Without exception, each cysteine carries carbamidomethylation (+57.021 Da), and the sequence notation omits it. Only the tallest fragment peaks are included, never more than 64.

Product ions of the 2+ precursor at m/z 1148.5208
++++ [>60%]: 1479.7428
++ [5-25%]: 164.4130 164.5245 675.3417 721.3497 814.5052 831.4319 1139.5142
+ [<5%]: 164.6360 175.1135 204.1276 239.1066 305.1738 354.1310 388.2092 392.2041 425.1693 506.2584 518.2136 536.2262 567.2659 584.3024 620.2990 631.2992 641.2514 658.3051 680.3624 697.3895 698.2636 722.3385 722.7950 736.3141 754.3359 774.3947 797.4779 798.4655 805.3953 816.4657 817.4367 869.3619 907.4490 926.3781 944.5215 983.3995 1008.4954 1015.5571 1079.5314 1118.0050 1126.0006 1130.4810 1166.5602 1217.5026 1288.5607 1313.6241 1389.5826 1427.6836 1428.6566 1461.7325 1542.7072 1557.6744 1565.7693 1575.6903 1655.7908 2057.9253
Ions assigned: -
Possible sequences: unidentified
Measured neutral mass: 2295.027 Da

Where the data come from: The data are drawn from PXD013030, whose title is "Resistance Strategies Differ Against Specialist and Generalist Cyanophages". Enzyme used for proteolysis: trypsin. Recorded with HCD fragmentation (instrument: Q Exactive).